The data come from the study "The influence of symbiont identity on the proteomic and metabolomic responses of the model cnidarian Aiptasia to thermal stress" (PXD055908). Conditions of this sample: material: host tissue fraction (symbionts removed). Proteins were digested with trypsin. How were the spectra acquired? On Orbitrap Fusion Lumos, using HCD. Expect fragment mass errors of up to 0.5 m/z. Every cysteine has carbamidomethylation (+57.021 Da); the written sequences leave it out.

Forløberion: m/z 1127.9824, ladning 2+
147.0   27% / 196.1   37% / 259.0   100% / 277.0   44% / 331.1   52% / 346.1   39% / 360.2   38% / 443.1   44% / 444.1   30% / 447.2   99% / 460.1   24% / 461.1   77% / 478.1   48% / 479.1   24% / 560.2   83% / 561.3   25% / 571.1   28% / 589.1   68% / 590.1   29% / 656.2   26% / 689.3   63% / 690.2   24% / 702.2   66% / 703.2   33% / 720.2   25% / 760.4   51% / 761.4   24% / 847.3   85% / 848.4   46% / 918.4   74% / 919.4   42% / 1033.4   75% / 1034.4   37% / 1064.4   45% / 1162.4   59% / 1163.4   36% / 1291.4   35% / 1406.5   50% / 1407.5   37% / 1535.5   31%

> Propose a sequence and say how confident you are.
1. EM(+15.99)SDQLEDEEDASAELSNVK: 99%

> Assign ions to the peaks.
147.0 -> y1, 259.0 -> b2-H2O, 277.0 -> b2, 346.1 -> b3-H2O, 360.2 -> y3, 447.2 -> y4, 461.1 -> b4-H2O, 479.1 -> b4, 560.2 -> y5, 561.3 -> y5 iso1, 589.1 -> b5-H2O, 689.3 -> y6, 690.2 -> y6 iso1, 702.2 -> b6-H2O, 703.2 -> b6-H2O iso1, 720.2 -> b6, 760.4 -> y7, 761.4 -> y7 iso1, 847.3 -> y8, 848.4 -> y8 iso1, 918.4 -> y9, 919.4 -> y9 iso1, 1033.4 -> y10, 1034.4 -> y10 iso1, 1162.4 -> y11, 1163.4 -> y11 iso1, 1291.4 -> y12, 1406.5 -> y13, 1407.5 -> y13 iso1, 1535.5 -> y14